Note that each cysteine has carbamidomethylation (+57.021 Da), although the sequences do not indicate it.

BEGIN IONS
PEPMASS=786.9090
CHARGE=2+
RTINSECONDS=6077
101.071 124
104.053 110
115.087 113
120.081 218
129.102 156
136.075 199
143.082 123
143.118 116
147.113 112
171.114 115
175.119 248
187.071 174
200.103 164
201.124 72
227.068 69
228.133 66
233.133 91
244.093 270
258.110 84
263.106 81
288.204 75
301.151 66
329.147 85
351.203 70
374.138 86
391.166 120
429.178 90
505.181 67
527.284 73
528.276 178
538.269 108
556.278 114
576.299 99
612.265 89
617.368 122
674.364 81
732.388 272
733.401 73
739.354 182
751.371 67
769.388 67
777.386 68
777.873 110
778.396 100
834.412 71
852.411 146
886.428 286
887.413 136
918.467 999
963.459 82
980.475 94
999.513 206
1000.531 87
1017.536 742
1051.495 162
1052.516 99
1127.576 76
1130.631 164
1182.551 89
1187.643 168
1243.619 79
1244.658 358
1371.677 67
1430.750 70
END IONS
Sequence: AAGEGGLVWDETVLR
Estimated confidence: 99%
Alternative assignments: n/a
Mods: none
Molecular formula: C69H109N19O23
Calculated mass: 1571.7944 Da
Bond coverage: 11 of 14
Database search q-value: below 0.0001
Precursor neutral mass: 1571.803 Da
Interpreted peaks:
175.12 y(1) +R
288.20 y(2) +L
617.37 y(5) +ETV
732.39 y(6) +D
918.47 y(7) +W
1017.54 y(8) +V
1130.63 y(9) +L
1187.64 y(10) +G
1244.66 y(11) +G
1430.75 y(13) +GE
143.08 b(2) +AA
200.10 b(3) +G
329.15 b(4) +E
556.28 b(7) +GGL
999.51 y(8)-H2O
538.27 b(7)-H2O
115.09 a(2)
301.15 a(4)
528.28 a(7)
778.40 precursor-NH3 2+
143.12 GL-CO internal
171.11 GL internal
187.07 GE internal
201.12 TV internal
228.13 GGL internal
244.09 GEG internal
258.11 AGE internal

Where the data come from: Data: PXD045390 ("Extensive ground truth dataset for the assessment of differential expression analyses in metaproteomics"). enzyme=trypsin. Acquisition: HCD on Orbitrap Exploris 480.